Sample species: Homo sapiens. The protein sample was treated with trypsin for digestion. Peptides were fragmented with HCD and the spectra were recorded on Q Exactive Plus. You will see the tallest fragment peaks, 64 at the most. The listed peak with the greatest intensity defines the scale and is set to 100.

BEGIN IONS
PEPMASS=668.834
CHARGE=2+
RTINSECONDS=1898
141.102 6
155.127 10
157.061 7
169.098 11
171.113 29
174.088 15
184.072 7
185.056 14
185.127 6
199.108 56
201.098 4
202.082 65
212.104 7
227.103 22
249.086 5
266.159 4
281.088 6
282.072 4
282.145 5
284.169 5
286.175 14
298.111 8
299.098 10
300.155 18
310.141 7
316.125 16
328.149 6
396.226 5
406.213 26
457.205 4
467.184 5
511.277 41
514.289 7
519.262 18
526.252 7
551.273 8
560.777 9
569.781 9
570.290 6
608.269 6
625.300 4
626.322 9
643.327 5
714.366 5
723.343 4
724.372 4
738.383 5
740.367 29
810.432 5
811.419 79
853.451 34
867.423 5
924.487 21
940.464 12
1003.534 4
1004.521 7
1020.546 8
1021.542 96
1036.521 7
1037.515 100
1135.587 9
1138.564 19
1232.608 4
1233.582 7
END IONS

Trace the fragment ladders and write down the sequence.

Precursor neutral mass is 1335.653 Da (m/z 668.834, charge state 2+).

y ions in order from the C-terminus, measured from water plus a proton (19.018):
y1 185.127: +166.109 = R(+10.01)
y2 286.175: +101.048 = T
y4 514.289: +228.114 = a gap, perhaps D + L/I, or E + V
y5 643.327: +129.038 = E
y6 714.366: +71.039 = A
y7 811.419: +97.053 = P
y8 940.464: +129.045 = E
y9 1037.515: +97.051 = P
y10 1138.564: +101.049 = T
Spacing between the final y ion and MH+: 198.10 = a gap, perhaps P + T

b series, N-terminal end first, starting from the mass of a proton (1.007):
b2 199.108: +198.101 = a gap, perhaps P + T
b3 300.155: +101.047 = T
b5 526.252: +226.097 = a gap, perhaps E + P

That gives [198.101]TPEPAE[228.114]TR(+10.01); these steps do not settle the rest.

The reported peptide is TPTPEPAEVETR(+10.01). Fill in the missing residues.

TP accounts for the 198.101 gap (calc. 198.100).
VE accounts for the 228.114 gap (calc. 228.111).
Peptide mass: 1335.655 Da (calculated).

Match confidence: very strong
Peak labels: PA-CO internal 141.10, PA internal 169.10, a2 171.11, y1 185.13, b2 199.11, PE internal 227.10, b3-H2O 282.15, y2 286.18, b3 300.16, TPE-H2O internal 310.14, TPE internal 328.15, y7(2+) 406.21, y4 514.29, y9(2+) 519.26, b5 526.25, y10-H2O(2+) 560.78, y10(2+) 569.78, y5 643.33, y6 714.37, y7 811.42, y8 940.46, y9 1037.52, y10 1138.56